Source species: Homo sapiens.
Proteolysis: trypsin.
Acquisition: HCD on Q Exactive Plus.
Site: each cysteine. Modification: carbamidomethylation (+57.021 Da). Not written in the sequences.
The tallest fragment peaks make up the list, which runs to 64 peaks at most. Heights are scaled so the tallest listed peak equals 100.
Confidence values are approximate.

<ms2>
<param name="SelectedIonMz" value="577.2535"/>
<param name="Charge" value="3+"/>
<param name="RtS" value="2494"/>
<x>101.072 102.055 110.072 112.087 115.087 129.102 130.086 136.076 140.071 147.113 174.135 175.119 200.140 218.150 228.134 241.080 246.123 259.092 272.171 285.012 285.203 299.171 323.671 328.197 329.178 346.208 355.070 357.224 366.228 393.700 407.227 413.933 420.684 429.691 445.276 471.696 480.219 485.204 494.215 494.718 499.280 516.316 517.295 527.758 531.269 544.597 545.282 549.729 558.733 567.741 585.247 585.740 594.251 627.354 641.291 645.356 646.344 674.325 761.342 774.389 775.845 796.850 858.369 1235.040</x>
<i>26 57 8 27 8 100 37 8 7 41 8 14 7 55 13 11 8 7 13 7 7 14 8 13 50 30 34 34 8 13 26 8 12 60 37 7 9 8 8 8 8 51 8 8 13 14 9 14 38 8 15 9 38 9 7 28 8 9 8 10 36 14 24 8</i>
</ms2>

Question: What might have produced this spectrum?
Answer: RKMEES(+79.97)DEEAVQAK [99%]

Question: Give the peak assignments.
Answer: 101.072 (immonium Q); 102.055 (immonium E); 112.087 (immonium R-NH3); 129.102 (y1-H2O); 130.086 (y1-NH3); 147.113 (y1); 200.140 (y2-H2O); 218.150 (y2); 228.134 (int(VQ)); 241.080 (int(EE-H2O)); 259.092 (int(EE)); 285.203 (b2); 299.171 (int(AVQ)); 328.197 (y3-H2O); 329.178 (y3-NH3); 346.208 (y3); 429.691 (b7-H3PO4 2+); 445.276 (y4); 494.215 (b8-H3PO4 2+); 494.718 (b8-H3PO4 2+ isotope); 499.280 (y5-NH3); 516.316 (y5); 544.597 (precursor-H3PO4 3+); 545.282 (b4); 558.733 (b9-H3PO4 2+); 594.251 (b10-H3PO4 2+); 627.354 (y6-H2O); 645.356 (y6); 674.325 (b5); 774.389 (y7); 858.369 (b7-H3PO4)

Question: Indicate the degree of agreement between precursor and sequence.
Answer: Theory gives m/z 577.2536; the error is then -0.2 ppm.

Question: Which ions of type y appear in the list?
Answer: y1, y2, y3, y4, y5, y6 and y7.

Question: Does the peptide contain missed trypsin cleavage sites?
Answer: Cleavage did not occur after R1 and K2; the total is 2.